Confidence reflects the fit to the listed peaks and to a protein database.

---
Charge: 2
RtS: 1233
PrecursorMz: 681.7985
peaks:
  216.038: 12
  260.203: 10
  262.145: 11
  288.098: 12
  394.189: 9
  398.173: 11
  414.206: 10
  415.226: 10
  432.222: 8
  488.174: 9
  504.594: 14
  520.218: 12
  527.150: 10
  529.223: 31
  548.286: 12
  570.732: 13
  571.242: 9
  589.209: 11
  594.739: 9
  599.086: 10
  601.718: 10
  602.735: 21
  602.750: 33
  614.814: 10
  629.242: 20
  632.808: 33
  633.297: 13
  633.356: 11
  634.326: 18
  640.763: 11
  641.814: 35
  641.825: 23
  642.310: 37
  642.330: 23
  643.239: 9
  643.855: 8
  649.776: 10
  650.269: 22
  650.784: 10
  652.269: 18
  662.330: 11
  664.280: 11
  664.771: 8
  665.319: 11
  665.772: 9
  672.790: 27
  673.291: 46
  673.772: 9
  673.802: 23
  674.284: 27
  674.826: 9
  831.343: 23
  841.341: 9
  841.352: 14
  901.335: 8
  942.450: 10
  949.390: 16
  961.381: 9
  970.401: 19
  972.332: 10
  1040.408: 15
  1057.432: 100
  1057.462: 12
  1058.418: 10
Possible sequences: {"RQEAIY(ph)EMSR": "90%"}
Mods: phosphorylation on Y6; Elemental formula: C53H88N17O21PS; Monoisotopic mass: 1361.5799 Da; Bonds covered: 4 of 9; Protein's organism: Homo sapiens; Neutral mass: 1361.582 Da; Order not shown by the fragments: R1-E3, A4-Y6, M8-S9
Interpreted peaks: 414.206 -> b3 | 594.739 -> b9^2 | 632.808 -> p-98^2 | 672.790 -> p-18^2 | 673.291 -> p-17^2 | 841.352 -> b6 | 949.390 -> y7 | 970.401 -> b7

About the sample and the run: The sample was taken from Homo sapiens. The sample: strain: HEK293T; material: cell lysate; extract: TiO2 phosphopeptide enrichment. The digestion used trypsin.